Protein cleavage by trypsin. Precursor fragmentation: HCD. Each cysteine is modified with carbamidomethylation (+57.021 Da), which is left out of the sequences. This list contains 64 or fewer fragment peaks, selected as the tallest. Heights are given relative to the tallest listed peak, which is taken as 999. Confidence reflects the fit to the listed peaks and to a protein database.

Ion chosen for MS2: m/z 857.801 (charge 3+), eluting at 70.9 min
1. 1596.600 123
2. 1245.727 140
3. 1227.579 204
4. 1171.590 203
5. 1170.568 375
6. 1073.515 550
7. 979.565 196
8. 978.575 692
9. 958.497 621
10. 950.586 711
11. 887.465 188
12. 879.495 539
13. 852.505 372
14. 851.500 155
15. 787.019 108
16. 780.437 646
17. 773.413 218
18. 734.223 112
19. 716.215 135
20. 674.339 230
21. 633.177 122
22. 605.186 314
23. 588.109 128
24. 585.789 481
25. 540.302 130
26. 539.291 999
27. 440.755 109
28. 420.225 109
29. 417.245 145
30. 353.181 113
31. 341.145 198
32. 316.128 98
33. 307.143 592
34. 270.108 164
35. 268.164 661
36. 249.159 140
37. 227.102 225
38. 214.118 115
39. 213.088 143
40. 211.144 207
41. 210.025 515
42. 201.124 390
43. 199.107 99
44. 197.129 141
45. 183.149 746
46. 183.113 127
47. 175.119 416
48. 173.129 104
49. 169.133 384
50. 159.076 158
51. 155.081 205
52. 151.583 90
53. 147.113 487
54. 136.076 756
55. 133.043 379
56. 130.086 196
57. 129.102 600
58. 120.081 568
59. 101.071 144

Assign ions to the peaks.
175.119	y1 +R
417.245	y3 +LE
674.339	y5 +QE
773.413	y6 +V
887.465	y7 +N
958.497	y8 +A
1073.515	y9 +N(+0.98)
1170.568	y10 +P
585.789	y10^2+
1227.579	y11 +G
539.291	b5
780.437	b7 +IQ
879.495	b8 +V
978.575	b9 +V
1245.727	b12 +PIG
214.118	int. GVG
268.164	int. LPG
270.108	int. PGD
341.145	int. GPN(+0.98)A
101.071	imm. Q

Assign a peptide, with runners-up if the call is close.
RLPGDIQVVPIGVGPN(+0.98)ANVQELER
Est. probability: 0.98
Alternatives: none

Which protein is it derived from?
von Willebrand factor (VWF, P04275), residues 1618 to 1641.

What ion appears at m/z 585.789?
m/z 585.789 corresponds to y10^2+, i.e. the last 10 residues (PNANVQELER), charge 2+.

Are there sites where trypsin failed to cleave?
Count: 1. Location: after R1.

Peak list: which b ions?
b5, b7, b8, b9 and b12.